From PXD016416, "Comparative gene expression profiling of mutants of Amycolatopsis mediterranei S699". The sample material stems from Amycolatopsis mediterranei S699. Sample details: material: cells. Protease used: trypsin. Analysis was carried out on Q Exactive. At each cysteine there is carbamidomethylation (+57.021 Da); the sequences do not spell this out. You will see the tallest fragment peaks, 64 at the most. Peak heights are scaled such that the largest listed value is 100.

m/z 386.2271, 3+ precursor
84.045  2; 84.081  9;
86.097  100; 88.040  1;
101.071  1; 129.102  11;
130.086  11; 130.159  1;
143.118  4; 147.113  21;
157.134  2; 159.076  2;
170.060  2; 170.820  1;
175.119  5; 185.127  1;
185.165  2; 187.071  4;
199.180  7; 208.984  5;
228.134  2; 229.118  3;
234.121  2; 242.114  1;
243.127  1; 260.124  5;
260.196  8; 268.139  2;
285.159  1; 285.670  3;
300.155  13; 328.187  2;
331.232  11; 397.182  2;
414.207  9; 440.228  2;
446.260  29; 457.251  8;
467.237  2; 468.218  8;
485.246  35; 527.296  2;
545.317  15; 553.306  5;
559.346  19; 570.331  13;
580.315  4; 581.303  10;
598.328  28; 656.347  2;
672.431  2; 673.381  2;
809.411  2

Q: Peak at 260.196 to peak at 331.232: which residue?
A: gap=71.036; residue=alanine (A); residue mass=71.037

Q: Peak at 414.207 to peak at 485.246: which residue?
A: Peak-to-peak difference 71.039; matches alanine (A), residue mass 71.037.

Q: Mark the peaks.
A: Imm-E-H2O at 84.05, Imm-K-NH3 at 84.08, Imm-L/I at 86.10, Imm-D at 88.04, a1 at 101.07, y1-H2O at 129.10, y1-NH3 at 130.09, y1 at 147.11, internal-AL-CO at 157.13, internal-DA-CO at 159.08, internal-AL at 185.13, internal-DA at 187.07, internal-ID at 229.12, b4-H2O(2+) at 234.12, b4(2+) at 243.13, y2 at 260.20, b2-NH3 at 268.14, internal-IDA at 300.16, y3 at 331.23, b3-NH3 at 397.18, b3 at 414.21, y4 at 446.26, a4 at 457.25, b4-H2O at 467.24, b4-NH3 at 468.22, b4 at 485.25, y5 at 559.35, a5 at 570.33, b5-H2O at 580.32, b5-NH3 at 581.30, b5 at 598.33, y6 at 672.43, b7-NH3 at 809.41

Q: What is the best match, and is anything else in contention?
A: QREALIDALK (prob. 99%)

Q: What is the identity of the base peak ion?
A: The ion observed at m/z 86.097 is Imm-L/I. It represents the immonium ion of leucine or isoleucine.

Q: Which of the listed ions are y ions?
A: y1, y2, y3, y4, y5 and y6.